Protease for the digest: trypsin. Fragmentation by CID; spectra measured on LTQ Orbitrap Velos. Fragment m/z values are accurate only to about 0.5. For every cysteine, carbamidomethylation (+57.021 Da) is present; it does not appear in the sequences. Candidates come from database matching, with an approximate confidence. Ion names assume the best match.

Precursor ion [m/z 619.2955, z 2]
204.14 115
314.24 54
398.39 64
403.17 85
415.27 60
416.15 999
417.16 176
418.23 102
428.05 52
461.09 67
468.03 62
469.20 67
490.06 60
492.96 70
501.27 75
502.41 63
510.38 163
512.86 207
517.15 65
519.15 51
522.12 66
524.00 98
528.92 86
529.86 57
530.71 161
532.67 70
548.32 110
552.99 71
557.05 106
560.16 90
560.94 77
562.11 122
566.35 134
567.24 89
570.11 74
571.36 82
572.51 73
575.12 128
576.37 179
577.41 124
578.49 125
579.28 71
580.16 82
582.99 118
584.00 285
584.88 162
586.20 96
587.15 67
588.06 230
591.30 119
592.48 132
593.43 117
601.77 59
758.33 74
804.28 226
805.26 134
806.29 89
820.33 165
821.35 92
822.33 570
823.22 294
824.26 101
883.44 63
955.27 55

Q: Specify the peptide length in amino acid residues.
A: 12 residues long.

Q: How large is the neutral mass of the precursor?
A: 1236.576 Da, where the mass equals 2 times (m/z − 1.00728).

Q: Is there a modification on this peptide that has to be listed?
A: Yes, it has oxidation on M6.

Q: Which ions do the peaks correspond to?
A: 204.14 y2, 416.15 y4, 586.20 y6, 820.33 y8, 510.38 y10(2+), 584.00 y11(2+), 822.33 b8, 804.28 b8-H2O, 417.16 y4+i, 821.35 y8+i, 823.22 b8+i

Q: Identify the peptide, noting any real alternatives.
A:
  AFAQSM(+15.99)GIPDGK	99%

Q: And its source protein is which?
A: Ferrochelatase (hemH, Q88PV4), residues 236 to 247.